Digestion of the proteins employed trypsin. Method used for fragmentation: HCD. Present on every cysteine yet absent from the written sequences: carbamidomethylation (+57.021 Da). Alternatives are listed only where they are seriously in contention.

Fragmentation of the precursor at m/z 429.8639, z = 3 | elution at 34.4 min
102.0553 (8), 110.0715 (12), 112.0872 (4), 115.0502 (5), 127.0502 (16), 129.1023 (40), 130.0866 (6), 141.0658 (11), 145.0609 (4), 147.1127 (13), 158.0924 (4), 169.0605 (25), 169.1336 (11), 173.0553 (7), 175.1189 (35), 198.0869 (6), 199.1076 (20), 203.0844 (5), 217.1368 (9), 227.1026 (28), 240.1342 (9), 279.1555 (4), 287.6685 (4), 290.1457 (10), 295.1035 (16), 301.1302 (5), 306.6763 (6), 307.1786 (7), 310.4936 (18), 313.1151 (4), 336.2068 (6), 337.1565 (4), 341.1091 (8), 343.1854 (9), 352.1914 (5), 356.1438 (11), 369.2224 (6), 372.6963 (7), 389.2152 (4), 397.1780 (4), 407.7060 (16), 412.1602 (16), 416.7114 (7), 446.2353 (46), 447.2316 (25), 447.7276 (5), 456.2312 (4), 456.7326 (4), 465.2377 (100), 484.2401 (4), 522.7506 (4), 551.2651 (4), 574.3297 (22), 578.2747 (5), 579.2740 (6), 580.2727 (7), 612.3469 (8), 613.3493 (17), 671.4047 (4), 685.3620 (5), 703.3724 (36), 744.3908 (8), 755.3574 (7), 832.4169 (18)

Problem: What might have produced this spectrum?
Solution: EGGDPEEKGVDR - confident, 99%

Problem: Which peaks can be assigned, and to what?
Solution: 102.0553 [a1] | 112.0872 [imm. R-NH3] | 115.0502 [internal-GG] | 145.0609 [internal-GD-CO] | 158.0924 [y1-NH3] | 169.0605 [b2-H2O] | 173.0553 [internal-GD] | 175.1189 [y1] | 199.1076 [internal-PE-CO] | 227.1026 [internal-PE] | 279.1555 [y5-NH3^2] | 287.6685 [y5^2] | 290.1457 [y2] | 341.1091 [b4-H2O] | 343.1854 [y6-H2O^2] | 352.1914 [y6^2] | 356.1438 [internal-PEE] | 389.2152 [y3] | 407.7060 [y7-H2O^2] | 416.7114 [y7^2] | 446.2353 [y4] | 456.2312 [y8-H2O^2] | 456.7326 [y8-H2O^2 M+1] | 465.2377 [y8^2] | 484.2401 [internal-PEEK] | 522.7506 [y9^2] | 551.2651 [y10^2] | 574.3297 [y5] | 685.3620 [y6-H2O] | 703.3724 [y6] | 832.4169 [y7]

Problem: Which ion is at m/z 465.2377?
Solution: At m/z 465.2377 the ion is y8^2, which denotes the last 8 residues (PEEKGVDR), charge 2+.

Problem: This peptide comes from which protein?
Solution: Multiple myeloma tumor-associated protein 2 (MMTAG2, Q9BU76), residues 106 to 117.

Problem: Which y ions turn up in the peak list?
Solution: y1, y2, y3, y4, y5, y6, y7, y8, y9 and y10.

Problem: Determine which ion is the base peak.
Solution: The peak at m/z 465.2377 is assigned to y8^2, which represents the last 8 residues (PEEKGVDR), charge 2+.